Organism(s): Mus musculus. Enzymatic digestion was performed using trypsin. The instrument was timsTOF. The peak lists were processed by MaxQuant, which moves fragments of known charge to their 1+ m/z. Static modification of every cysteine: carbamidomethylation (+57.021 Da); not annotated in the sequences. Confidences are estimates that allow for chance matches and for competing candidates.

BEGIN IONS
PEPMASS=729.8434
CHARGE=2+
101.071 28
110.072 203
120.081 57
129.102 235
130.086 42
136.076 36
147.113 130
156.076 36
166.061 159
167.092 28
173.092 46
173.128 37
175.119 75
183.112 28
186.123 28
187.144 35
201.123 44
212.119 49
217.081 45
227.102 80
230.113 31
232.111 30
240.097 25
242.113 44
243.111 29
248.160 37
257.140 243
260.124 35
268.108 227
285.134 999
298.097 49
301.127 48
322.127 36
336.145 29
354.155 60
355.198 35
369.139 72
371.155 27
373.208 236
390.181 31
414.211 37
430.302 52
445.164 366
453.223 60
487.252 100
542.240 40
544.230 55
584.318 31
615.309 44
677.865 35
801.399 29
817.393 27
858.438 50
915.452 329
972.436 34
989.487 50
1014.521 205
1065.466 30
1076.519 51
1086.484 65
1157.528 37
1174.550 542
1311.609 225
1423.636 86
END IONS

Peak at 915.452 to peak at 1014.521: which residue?
Gap of 99.069 observed, consistent with residue mass 99.068 for valine (V).

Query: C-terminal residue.
Lysine [K].

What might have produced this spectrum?
#1 FHCVGGSVQNPEK (very strong)

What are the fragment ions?
101.071 [immonium Q], 110.072 [immonium H], 120.081 [immonium F], 129.102 [y1-H2O], 130.086 [y1-NH3], 147.113 [y1], 227.102 [int(PE)], 257.140 [a2], 285.134 [b2], 298.097 [int(HC)], 355.198 [y3-H2O], 373.208 [y3], 445.164 [b3], 487.252 [y4], 544.230 [b4], 615.309 [y5], 858.438 [y8], 915.452 [y9], 972.436 [b9], 1014.521 [y10], 1086.484 [b10], 1157.528 [y11-NH3], 1174.550 [y11], 1311.609 [y12]

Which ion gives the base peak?
It is b2 at m/z 285.134: the first 2 residues (FH), charge 1+.

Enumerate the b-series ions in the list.
b2, b3, b4, b9 and b10.